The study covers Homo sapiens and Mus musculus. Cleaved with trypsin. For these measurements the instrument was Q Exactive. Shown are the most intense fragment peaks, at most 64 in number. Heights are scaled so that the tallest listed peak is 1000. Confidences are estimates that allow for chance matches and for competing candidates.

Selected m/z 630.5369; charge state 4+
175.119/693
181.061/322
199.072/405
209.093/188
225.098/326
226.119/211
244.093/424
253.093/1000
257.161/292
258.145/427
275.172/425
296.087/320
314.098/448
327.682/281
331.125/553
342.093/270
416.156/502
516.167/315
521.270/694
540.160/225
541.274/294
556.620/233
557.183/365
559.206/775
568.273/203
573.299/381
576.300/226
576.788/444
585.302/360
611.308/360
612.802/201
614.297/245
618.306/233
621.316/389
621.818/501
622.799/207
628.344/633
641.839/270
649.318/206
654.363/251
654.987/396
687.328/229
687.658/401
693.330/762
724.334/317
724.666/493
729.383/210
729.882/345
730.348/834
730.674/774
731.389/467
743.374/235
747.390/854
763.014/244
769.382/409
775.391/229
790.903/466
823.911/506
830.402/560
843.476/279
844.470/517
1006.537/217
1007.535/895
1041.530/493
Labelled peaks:
275.17: y2 +QK
541.27: y4 +HE
654.36: y5 +I
327.68: y5^2+
769.38: y6 +D
1041.53: y9 +SGK
521.27: y9^2+
585.30: y10^2+ +Q
641.84: y11^2+ +I
747.39: y13^2+ +PN
790.90: y14^2+ +S
573.30: y15^3+ +H
611.31: y16^3+ +N
654.99: y17^3+ +M
693.33: y18^3+ +D
199.07: b2 +(-17.03)-QS
314.10: b3 +D
557.18: b5 +QD
257.16: y2-H2O
258.15: y2-NH3
576.30: y10-H2O^2+
576.79: y10-NH3^2+
181.06: b2-H2O
296.09: b3-H2O
540.16: b5-NH3
331.13: internal-SDQ
Matches:
#1 (-17.03)-QSDQDMNHSPNIQSGKDIHEQK, very high, 99%
Precursor mass error: +1.7 ppm
Bonds covered: 15 of 21
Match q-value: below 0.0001
From protein: Centrosome-associated protein 350 (CEP350, Q5VT06)